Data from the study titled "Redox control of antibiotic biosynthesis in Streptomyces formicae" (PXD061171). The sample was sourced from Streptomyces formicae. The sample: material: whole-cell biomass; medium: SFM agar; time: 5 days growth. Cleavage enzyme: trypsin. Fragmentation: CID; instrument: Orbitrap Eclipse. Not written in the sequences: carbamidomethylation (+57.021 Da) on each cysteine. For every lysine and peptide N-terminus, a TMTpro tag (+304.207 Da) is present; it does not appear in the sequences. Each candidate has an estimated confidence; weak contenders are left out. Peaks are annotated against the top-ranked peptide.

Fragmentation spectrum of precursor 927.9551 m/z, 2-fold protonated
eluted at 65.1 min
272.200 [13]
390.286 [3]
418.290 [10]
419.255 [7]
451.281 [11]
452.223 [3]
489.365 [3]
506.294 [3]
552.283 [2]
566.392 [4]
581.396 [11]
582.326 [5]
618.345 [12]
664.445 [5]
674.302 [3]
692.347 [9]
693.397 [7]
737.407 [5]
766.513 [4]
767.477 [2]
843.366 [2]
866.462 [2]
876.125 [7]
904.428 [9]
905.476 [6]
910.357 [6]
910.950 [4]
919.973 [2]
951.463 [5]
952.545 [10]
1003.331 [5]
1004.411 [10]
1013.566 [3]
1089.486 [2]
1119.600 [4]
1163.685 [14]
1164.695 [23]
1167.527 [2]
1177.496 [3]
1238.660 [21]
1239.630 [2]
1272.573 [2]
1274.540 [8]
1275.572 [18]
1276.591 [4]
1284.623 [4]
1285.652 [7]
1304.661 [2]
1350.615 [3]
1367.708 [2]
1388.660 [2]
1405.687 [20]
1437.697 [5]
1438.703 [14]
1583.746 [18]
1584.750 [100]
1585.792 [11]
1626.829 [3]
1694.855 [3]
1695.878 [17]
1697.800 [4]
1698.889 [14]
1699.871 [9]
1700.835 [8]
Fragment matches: 1583.746 (b11), 418.290 (b1), 1274.540 (y11), 1284.623 (b8), 1177.496 (y10)
Proposed sequence: LYPPCGYEPSDPR - 90%
Modifications: only the fixed ones
Chemical formula: C77[13C]7H124N18[15N]2O25S
Calculated monoisotopic mass: 1853.8943 Da
Error: +0.7 ppm
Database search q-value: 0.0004
Measured neutral mass: 1853.896 Da
Residues the ladder does not order: P4-E8, P9-D11, P12-R13